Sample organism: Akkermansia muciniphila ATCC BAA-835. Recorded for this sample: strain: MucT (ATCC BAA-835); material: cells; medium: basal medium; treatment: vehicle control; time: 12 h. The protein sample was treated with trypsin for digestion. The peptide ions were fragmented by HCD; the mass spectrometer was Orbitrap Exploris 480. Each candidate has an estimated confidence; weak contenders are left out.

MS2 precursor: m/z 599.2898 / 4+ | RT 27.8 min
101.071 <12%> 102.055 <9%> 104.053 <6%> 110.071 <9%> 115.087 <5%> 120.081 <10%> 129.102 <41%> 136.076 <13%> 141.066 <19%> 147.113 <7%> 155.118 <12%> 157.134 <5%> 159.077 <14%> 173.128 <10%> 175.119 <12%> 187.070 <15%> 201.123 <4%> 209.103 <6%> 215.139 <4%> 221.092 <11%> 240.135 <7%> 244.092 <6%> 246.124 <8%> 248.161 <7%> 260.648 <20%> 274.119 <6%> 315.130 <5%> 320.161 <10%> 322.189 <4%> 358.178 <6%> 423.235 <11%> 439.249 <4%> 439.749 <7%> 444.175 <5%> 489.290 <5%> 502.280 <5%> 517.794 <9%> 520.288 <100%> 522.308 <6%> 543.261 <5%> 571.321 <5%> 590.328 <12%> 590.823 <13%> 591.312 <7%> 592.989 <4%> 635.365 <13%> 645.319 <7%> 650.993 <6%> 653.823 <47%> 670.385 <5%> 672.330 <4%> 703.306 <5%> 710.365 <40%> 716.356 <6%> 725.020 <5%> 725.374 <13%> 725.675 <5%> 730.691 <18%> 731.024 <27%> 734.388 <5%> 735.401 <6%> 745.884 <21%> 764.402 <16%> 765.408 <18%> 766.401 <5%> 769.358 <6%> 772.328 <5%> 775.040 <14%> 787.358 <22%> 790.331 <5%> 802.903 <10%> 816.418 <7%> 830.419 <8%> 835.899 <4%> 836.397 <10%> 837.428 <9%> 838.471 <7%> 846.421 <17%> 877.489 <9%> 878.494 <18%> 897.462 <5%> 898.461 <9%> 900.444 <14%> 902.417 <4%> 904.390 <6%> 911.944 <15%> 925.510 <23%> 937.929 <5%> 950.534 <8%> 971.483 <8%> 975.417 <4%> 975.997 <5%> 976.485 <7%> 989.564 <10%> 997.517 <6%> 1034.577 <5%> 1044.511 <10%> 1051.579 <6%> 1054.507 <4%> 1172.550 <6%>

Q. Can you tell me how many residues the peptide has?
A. 21 residues.

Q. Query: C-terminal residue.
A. R, that is, arginine.

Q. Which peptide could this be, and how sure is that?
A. ADQEKMSNALGRLSEEDPTFR (confidence 99%)

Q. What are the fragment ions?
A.
101.071 immonium Q
102.055 immonium E
104.053 immonium M
120.081 immonium F
159.077 a2
175.119 y1
187.070 b2
260.648 y4^2
315.130 b3
322.189 y2
423.235 y3
444.175 b4
502.280 y4-H2O
520.288 y4
645.319 y11-NH3^2
650.993 y17^3
653.823 y11^2
703.306 b6
710.365 y12^2
745.884 y13^2
772.328 b7-H2O
775.040 y20^3
790.331 b7
802.903 y14^2
837.428 y15-H2O^2
846.421 y15^2
904.390 b8
911.944 y16^2
937.929 b17^2
975.417 b9
975.997 y17^2

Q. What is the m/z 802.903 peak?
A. The ion at m/z 802.903 is y14^2, corresponding to the last 14 residues (NALGRLSEEDPTFR), charge 2+.

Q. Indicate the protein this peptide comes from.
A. Elongation factor G (fusA, B2UMU2), residues 441 to 461.